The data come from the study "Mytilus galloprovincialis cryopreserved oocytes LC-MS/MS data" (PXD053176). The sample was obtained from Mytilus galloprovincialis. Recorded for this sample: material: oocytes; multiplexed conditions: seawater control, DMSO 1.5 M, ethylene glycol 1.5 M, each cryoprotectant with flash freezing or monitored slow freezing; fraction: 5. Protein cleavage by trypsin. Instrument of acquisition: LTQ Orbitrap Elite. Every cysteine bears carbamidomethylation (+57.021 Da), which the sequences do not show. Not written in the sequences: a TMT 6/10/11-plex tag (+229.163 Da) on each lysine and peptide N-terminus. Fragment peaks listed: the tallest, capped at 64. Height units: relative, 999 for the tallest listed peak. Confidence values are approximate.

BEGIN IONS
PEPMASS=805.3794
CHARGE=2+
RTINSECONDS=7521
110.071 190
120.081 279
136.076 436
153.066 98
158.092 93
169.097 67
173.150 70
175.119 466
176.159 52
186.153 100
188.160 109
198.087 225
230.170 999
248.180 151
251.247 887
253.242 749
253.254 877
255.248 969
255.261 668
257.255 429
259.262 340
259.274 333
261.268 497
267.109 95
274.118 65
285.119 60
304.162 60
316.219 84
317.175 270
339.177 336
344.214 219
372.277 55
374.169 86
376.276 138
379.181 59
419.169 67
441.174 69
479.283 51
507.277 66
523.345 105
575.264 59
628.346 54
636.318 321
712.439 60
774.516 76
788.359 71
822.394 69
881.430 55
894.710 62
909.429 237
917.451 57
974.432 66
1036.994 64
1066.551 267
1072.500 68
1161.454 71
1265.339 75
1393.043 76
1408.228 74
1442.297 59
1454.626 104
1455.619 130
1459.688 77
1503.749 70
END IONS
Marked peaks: 230.170 = cleaved tag, 175.119 = y1, 136.076 = Y immonium, 636.318 = b3, 120.081 = F immonium, 909.429 = b5, 344.214 = b1, 158.092 = y1-17, 374.169 = y3-17, 316.219 = a1, 788.359 = y6, 822.394 = b4, 1072.500 = b6, 507.277 = b2, 974.432 = y7, 304.162 = y2, 881.430 = a5, 479.283 = a2
Peptide matches:
- NYEWSYFSER [firm]
Modifications: only the fixed ones
Calculated monoisotopic mass: 1608.7412 Da
Matched intensity: 28%
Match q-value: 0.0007
Order taken from the database: F7-S8